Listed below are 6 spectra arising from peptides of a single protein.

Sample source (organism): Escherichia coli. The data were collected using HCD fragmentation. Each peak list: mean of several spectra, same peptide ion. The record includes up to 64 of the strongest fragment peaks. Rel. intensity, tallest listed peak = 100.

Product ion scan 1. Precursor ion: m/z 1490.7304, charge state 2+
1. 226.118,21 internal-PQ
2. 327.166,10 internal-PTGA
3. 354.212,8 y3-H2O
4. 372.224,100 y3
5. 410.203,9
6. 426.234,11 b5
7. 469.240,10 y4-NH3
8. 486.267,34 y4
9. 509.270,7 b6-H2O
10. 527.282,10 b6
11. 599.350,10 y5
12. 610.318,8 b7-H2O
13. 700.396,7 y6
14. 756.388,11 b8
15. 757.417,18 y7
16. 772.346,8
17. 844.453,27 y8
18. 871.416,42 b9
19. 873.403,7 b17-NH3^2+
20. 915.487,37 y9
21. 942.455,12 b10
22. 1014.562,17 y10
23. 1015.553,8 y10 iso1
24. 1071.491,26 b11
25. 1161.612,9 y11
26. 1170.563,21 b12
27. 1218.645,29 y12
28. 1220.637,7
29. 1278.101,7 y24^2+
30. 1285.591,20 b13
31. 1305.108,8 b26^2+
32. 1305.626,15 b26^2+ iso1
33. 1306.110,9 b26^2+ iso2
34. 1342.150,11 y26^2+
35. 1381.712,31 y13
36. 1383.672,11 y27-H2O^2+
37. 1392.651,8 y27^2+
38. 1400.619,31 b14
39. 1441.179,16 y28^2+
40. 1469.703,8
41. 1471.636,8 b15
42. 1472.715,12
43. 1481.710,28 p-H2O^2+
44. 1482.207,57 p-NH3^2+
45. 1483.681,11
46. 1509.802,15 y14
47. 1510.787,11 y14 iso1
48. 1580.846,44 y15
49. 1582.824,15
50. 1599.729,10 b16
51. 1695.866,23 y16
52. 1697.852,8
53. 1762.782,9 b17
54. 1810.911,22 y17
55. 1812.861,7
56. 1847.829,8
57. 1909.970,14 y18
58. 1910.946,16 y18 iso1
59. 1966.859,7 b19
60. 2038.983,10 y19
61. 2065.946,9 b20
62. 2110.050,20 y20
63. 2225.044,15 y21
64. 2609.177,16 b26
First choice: VPTGATTQDAEVDDAKYGFVASGTLNPQK
Posterior probability: 99%

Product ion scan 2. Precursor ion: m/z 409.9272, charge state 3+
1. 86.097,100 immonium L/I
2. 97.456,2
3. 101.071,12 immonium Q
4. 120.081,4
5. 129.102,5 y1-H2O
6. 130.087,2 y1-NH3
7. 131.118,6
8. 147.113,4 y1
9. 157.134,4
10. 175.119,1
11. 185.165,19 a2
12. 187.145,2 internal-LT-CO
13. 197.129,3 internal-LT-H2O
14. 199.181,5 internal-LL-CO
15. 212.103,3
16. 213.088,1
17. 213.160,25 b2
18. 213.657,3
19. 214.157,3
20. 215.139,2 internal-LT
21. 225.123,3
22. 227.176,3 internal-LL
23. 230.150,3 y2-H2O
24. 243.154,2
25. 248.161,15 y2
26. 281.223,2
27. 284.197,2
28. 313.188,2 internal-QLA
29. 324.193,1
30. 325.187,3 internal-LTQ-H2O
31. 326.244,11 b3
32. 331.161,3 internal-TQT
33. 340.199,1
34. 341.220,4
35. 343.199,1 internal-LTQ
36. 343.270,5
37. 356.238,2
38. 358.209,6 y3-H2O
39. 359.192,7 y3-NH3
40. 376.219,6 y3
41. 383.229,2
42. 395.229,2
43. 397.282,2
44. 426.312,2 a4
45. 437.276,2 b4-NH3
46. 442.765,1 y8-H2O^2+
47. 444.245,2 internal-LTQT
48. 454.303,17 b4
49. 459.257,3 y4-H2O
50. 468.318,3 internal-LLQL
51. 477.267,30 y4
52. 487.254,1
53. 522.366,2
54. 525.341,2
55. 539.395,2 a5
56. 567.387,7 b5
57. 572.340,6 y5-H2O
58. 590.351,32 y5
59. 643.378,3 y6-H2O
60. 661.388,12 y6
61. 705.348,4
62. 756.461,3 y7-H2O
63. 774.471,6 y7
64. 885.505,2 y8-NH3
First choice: VLLQLALTQTK
Posterior probability: 99%

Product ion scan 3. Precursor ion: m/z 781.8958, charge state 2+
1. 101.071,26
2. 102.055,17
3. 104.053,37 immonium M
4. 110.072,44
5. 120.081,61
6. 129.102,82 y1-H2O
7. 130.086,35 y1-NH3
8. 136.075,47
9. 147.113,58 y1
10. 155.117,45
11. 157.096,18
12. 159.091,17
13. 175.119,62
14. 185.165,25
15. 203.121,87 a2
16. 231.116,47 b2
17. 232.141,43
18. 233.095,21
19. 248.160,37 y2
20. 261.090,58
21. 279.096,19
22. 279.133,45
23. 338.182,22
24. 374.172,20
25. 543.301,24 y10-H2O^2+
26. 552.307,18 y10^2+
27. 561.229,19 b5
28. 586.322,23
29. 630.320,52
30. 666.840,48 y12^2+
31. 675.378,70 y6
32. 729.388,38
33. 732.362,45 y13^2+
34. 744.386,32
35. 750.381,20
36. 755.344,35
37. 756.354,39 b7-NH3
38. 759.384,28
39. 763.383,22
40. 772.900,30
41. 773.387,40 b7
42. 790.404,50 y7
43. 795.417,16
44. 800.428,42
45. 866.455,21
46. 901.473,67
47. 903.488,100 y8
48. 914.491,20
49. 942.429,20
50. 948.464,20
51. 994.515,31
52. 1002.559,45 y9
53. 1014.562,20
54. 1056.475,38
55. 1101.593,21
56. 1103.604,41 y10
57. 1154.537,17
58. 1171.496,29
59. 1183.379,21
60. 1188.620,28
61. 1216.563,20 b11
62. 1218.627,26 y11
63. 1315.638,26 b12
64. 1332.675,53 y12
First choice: VMNDTVLDGRDVTK
Posterior probability: 99%

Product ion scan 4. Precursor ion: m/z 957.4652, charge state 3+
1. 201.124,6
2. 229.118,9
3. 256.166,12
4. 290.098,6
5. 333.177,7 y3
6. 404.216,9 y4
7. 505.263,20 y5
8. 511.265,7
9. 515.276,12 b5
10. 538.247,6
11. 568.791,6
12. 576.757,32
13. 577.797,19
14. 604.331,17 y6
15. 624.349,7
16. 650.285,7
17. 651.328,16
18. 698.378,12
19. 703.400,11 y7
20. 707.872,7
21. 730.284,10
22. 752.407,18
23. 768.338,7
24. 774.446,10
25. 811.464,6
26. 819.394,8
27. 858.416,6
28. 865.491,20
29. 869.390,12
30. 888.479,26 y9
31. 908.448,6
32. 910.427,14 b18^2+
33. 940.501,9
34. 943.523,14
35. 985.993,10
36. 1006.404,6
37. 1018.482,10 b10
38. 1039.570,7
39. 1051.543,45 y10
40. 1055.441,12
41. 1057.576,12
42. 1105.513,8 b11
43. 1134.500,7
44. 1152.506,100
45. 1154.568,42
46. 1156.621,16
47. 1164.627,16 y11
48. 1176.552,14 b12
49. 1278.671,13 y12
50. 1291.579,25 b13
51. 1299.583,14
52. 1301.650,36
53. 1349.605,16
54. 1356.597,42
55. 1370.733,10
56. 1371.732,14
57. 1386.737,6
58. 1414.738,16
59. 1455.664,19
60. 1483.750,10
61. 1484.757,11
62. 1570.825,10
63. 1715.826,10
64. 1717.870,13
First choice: VGAMRPSTSMSADGPFNLYNAVVTAADK
Posterior probability: 99%

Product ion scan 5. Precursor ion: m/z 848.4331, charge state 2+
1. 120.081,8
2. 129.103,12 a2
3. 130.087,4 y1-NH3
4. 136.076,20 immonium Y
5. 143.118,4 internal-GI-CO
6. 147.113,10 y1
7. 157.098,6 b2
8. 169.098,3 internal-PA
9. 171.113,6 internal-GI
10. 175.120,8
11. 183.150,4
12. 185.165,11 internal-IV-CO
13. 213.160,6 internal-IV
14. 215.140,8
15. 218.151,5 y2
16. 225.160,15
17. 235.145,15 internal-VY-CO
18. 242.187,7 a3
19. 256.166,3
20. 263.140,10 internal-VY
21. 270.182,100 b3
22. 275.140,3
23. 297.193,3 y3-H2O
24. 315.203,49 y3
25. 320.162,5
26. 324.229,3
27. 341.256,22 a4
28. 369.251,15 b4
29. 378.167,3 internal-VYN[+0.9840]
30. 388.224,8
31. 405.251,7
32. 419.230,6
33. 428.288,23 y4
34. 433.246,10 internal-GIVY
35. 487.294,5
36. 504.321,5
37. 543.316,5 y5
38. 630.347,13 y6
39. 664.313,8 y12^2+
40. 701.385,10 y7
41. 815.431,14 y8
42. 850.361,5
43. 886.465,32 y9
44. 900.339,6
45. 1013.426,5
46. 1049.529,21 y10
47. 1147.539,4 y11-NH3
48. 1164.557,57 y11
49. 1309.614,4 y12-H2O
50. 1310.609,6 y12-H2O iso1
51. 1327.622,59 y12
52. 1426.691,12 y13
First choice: VGIVYN[+0.9840]YANASDLPAK
Posterior probability: 99%

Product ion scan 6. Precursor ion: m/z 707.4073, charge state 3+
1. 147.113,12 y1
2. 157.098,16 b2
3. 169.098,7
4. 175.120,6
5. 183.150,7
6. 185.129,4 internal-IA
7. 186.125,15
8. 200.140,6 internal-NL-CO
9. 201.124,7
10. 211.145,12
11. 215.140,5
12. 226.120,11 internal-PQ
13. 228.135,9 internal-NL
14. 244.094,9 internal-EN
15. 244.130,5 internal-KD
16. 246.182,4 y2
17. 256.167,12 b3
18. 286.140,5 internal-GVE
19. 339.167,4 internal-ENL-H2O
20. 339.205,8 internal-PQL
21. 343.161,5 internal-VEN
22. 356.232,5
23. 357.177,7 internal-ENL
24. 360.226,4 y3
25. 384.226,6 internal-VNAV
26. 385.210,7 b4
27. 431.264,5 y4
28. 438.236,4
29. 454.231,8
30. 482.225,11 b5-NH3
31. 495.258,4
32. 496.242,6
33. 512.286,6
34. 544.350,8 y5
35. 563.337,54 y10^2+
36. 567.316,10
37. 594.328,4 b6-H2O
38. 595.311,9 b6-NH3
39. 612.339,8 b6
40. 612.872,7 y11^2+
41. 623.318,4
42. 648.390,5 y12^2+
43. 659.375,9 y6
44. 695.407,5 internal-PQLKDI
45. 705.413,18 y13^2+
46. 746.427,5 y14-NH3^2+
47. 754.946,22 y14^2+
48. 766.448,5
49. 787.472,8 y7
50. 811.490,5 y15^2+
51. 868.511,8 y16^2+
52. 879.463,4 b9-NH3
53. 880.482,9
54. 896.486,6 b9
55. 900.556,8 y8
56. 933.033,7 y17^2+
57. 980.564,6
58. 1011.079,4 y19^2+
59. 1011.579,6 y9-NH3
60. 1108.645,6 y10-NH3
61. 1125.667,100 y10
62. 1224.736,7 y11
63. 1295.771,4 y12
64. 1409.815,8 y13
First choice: VGVENLVNAVPQLKDIANVK
Posterior probability: 99%

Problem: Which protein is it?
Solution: L-asparaginase 2 (ansB, P00805).

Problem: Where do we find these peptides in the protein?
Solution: VGVENLVNAVPQLKDIANVK (52-71), VGAMRPSTSMSADGPFNLYNAVVTAADK (134-161), VMNDTVLDGRDVTK (171-184), VGIVYNYANASDLPAK (236-251), VPTGATTQDAEVDDAKYGFVASGTLNPQK (295-323), VLLQLALTQTK (326-336).

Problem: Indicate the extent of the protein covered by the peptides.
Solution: A total of 118 of 348 residues (34%).